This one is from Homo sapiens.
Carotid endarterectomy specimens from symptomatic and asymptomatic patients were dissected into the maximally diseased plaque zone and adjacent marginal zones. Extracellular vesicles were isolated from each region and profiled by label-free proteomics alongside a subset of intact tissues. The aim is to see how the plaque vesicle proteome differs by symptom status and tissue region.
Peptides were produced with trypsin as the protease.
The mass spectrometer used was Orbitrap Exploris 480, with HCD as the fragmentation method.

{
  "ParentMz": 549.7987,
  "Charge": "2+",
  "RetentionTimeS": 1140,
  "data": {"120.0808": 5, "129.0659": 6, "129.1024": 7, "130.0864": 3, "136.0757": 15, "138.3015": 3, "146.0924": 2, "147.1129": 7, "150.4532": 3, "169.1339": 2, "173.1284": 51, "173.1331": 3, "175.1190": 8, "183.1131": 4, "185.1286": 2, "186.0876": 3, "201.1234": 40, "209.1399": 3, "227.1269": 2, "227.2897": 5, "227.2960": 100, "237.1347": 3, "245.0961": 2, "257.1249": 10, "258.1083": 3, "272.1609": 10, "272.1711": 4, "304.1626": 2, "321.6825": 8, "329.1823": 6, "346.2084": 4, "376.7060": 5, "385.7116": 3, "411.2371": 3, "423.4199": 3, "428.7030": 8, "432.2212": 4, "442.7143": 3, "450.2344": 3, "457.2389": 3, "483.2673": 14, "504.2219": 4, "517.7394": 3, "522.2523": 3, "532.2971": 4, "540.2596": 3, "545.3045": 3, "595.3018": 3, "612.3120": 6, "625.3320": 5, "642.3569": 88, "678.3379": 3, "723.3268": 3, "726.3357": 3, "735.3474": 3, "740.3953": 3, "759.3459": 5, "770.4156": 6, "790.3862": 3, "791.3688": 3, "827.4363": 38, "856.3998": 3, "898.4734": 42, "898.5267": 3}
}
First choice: SLAGQPLQER
Match confidence: 99%
Close rivals: -
PTMs: none; Formula: C46H79N15O16; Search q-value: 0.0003; From protein: Apolipoprotein E (APOE, P02649); Position in protein: 215-224; Organism: Homo sapiens; Neutral mass: 1097.583 Da
Labelled peaks:
mz,ion
129.0659,internal AG
173.1284,a2
175.1190,y1
183.1131,b2-H2O
185.1286,internal LA
186.0876,internal GQ
201.1234,b2
257.1249,internal AGQ
258.1083,internal QE
272.1609,b3
304.1626,y2
321.6825,y5^2
329.1823,b4
376.7060,y6-H2O^2
385.7116,y6^2
432.2212,y3
457.2389,b5
545.3045,y4
625.3320,y5-NH3
642.3569,y5
770.4156,y6
827.4363,y7
898.4734,y8